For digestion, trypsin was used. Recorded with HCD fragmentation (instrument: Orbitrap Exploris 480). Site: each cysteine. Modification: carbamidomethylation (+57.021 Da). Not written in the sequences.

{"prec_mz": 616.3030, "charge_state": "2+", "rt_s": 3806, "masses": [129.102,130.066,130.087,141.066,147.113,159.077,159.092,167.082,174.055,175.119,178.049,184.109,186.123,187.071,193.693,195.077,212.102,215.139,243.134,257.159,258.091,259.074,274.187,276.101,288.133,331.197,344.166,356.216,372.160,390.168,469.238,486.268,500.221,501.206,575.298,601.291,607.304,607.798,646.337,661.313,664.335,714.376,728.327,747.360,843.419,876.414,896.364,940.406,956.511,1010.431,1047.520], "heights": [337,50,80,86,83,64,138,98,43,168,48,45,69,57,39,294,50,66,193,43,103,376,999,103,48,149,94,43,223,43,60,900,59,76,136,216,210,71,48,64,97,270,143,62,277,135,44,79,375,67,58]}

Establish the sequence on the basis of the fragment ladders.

The precursor's neutral mass is 1230.591 Da, given m/z 616.3030 and charge 2+.

y ions, from the C-terminus, starting at water plus a proton (19.018):
y1 175.119: +156.101 = R
y2 274.187: +99.068 = V
y4 486.268: +212.081 = tentatively D + P, order unknown
y5 601.291: +115.023 = D
y6 714.376: +113.085 = L/I
y7 843.419: +129.043 = E
y8 956.511: +113.092 = L/I
What is left from the last y ion to MH+: 275.09 = tentatively M(+15.99) + Q, order unknown

Sequence with mass gaps: <gap 275.09>LELD<gap 212.081>VR. Read L as L or I.

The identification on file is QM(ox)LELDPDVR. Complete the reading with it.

275.09 = QM(ox) (calculated 275.094)
212.081 = PD (calculated 212.080)
Whole peptide: calculated 1230.591 Da, measured 1230.591.

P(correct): 99%
Ions assigned:
175.119 y(1)+
212.102 b(2)-CH4SO+
215.139 int(LE-CO)
243.134 int(LE)
257.159 y(2)-NH3+
258.091 b(2)-H2O+
259.074 b(2)-NH3+
274.187 y(2)+
276.101 b(2)+
356.216 int(LEL)
372.160 b(3)-NH3+
390.168 int(M(ox)LE)
469.238 y(4)-NH3+
486.268 y(4)+
500.221 b(4)-H2O+
501.206 b(4)-NH3+
601.291 y(5)+
607.304 prec-H2O++
607.798 prec-NH3++
714.376 y(6)+
728.327 b(6)-H2O+
843.419 y(7)+
940.406 b(8)-H2O+
956.511 y(8)+